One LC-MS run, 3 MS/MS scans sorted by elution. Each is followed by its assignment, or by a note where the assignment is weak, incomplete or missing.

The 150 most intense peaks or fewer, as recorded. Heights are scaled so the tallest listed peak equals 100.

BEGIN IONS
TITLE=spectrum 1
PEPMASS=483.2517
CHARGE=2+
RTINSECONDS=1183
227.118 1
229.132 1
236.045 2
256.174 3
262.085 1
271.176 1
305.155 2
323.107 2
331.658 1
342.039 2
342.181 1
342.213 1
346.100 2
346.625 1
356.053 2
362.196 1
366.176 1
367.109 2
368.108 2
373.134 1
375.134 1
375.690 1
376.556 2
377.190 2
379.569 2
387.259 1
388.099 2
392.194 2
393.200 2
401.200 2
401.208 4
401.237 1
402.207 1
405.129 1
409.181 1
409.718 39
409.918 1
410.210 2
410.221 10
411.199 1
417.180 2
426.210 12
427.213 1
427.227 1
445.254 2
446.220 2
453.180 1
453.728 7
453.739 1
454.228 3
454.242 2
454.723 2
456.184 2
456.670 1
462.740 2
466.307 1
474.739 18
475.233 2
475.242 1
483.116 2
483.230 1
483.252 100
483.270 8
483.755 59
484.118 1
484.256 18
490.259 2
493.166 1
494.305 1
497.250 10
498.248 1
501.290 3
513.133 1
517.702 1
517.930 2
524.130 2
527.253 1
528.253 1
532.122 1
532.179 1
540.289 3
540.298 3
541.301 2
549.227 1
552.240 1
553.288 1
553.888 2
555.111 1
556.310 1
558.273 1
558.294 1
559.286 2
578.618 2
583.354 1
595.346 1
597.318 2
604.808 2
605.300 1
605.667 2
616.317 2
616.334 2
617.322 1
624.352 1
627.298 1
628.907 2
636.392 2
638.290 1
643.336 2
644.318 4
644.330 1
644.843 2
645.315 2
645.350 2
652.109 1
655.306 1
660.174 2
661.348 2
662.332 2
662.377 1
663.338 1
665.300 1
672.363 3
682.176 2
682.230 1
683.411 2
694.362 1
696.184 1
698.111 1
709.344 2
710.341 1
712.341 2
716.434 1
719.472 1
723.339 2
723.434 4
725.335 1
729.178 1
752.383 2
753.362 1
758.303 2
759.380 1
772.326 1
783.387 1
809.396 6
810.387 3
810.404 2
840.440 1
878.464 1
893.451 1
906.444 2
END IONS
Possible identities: {"RGPDAFRF": "90%"}
Matched intensity: 49%
Organism: Mus musculus
Ion assignments: 305.155: y2-NH3, 392.194: b7-NH3++, 409.181: b4-NH3, 426.210: b4, 427.213: b4 13C, 474.739: prec-NH3++, 475.242: prec-NH3++ 13C, 483.252: prec++, 483.755: prec++ 13C, 484.256: prec++ 13C2, 497.250: b5, 540.289: y4, 627.298: b6-NH3, 638.290: y5-NH3, 644.318: b6, 645.315: b6 13C, 752.383: y6, 783.387: b7-NH3, 809.396: y7, 810.404: y7 13C

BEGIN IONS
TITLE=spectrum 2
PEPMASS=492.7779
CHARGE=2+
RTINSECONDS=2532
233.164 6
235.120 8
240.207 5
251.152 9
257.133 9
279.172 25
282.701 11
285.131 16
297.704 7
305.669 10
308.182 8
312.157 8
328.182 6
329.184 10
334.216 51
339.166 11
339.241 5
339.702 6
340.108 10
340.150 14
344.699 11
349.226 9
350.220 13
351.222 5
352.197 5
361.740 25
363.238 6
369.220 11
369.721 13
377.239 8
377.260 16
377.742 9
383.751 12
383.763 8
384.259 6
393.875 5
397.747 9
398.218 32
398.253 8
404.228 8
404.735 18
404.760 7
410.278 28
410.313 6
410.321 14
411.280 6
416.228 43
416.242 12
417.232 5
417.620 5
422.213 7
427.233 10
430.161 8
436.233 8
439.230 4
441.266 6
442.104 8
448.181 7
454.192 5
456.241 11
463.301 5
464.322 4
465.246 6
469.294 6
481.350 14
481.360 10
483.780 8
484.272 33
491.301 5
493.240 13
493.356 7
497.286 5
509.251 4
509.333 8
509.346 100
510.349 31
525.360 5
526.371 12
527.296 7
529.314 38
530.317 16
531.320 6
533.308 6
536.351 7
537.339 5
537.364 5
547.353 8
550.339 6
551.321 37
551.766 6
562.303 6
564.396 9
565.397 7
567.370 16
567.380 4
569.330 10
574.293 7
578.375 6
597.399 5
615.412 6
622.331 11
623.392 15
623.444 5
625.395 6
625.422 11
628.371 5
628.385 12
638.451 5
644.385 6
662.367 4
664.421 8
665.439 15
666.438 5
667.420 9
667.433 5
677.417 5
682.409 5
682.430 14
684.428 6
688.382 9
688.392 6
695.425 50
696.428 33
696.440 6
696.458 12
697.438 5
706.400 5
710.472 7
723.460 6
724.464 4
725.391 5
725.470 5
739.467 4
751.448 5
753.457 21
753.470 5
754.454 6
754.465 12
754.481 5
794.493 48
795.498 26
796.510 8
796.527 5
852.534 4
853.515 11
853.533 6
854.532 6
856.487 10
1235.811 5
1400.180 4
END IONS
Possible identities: {"QDLVLHFL": "95%"}
Matched intensity: 23%
Organism: Mus musculus
Ion assignments: 279.172: y2, 329.184: a3, 339.166: b3-H2O, 340.150: b3-NH3, 344.699: b6-H2O++, 350.220: int VLH, 351.222: int VLH 13C, 398.218: y3-H2O, 416.228: y3, 417.232: y3 13C, 427.233: b7++, 456.241: b4, 463.301: int LVLH, 483.780: prec-H2O++, 484.272: prec-NH3++, 497.286: int VLHF, 529.314: y4, 530.317: y4 13C, 531.320: y4 13C2, 551.321: b5-H2O, 569.330: b5, 628.385: y5, 688.382: b6-H2O, 706.400: b6, 856.487: y7

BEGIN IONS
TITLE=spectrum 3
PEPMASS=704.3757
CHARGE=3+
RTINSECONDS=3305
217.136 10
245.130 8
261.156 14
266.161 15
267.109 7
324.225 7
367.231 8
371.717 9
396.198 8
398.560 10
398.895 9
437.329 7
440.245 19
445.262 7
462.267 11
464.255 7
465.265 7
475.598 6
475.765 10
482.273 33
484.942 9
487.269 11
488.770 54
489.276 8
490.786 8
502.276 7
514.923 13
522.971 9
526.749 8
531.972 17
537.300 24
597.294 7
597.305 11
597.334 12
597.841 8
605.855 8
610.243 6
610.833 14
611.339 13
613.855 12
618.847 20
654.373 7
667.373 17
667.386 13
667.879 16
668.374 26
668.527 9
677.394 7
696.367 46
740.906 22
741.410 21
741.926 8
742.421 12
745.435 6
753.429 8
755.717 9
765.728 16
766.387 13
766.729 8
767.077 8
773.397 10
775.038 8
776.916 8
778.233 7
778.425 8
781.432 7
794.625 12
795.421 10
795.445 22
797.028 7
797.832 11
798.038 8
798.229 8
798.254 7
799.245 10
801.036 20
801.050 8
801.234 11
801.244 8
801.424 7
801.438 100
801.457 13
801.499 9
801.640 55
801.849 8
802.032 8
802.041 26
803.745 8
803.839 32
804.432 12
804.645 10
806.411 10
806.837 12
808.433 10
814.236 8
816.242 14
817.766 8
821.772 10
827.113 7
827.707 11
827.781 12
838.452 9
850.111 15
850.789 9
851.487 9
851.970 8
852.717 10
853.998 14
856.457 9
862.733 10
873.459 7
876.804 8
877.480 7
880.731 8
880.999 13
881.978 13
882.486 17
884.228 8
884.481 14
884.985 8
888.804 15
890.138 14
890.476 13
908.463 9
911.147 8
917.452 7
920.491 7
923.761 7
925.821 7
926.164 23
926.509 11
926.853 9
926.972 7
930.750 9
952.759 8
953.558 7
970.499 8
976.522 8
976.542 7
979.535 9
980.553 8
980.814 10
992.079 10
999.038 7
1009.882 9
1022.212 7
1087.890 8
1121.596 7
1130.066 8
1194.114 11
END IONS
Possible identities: unknown

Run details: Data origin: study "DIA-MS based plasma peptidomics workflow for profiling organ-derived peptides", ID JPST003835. The sample was prepared from Mus musculus. Endogenous peptide extraction from mouse plasma (6 µL equivalent) and organs (400 µg equivalent); timsTOF HT LC-MS with DDA and DIA acquisition; some liver DDA runs compare precursor charge ranges 1-5 and 2-5. The sample: material: plasma; extract: endogenous peptide extract. There was no protease digestion in this experiment. Instrument = timsTOF HT.